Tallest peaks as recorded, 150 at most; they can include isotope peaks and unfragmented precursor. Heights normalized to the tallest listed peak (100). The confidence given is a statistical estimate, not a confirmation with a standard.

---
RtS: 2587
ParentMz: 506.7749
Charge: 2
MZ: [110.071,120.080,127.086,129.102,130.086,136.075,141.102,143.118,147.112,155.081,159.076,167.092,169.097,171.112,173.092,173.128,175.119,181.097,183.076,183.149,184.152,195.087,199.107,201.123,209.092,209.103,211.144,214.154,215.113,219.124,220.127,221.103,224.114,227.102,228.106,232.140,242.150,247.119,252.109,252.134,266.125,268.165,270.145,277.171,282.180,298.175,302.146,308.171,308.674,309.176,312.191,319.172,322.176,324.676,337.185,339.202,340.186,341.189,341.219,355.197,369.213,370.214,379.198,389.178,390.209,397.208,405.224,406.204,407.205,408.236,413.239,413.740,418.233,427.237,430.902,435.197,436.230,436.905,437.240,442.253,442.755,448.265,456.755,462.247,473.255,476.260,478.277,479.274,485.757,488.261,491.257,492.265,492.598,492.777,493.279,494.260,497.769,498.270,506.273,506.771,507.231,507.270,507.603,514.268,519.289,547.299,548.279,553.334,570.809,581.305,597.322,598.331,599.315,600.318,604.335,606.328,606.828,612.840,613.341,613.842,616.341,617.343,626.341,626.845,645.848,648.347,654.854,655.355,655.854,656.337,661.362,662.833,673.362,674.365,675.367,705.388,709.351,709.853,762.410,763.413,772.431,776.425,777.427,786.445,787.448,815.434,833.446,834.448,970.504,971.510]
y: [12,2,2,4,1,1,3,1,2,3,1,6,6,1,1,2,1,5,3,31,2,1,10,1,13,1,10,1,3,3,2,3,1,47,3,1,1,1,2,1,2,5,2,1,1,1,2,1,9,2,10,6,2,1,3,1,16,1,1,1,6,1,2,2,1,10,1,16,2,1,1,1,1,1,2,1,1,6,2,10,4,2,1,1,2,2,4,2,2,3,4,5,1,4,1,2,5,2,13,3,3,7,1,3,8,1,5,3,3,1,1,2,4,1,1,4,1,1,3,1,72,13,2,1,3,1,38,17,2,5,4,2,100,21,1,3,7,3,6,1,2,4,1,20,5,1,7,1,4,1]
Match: EPLGPKESR (0.75); alternatively none of these (0.25)
Observed mass: 1011.535 Da
Identified fragments:
- 127.086: internal GP-CO
- 143.118: internal LG-CO
- 155.081: internal GP
- 171.112: internal LG
- 175.119: y1+
- 183.149: internal PL-CO
- 184.152: internal PL-CO M+1
- 199.107: a2+
- 209.092: b2-H2O+
- 211.144: internal PL
- 227.102: b2+
- 228.106: b2+ M+1
- 268.165: internal PLG
- 308.674: y5++
- 309.176: y5++ M+1
- 312.191: a3+
- 322.176: b3-H2O+
- 337.185: y6++
- 340.186: b3+
- 341.189: b3+ M+1
- 355.197: internal PKE
- 369.213: a4+
- 370.214: a4+ M+1
- 379.198: b4-H2O+
- 397.208: b4+
- 442.253: y8++
- 442.755: y8++ M+1
- 494.260: b5+
- 497.769: p-H2O++
- 498.270: p-H2O++ M+1
- 506.771: p++
- 519.289: y4+
- 598.331: y5-H2O+
- 599.315: y5-NH3+
- 600.318: y5-NH3+ M+1
- 616.341: y5+
- 617.343: y5+ M+1
- 656.337: y6-NH3+
- 673.362: y6+
- 674.365: y6+ M+1
- 675.367: y6+ M+2
- 786.445: y7+
- 787.448: y7+ M+1

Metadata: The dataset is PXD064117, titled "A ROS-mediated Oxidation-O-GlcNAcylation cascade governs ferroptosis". Material from Homo sapiens was analysed. Recorded for this sample: material: immunoprecipitated FOXK2 protein; extract: FOXK2 immunoprecipitation, S-Trap digest. The protease used was trypsin. Instrument = Orbitrap Fusion Lumos; fragmentation = HCD.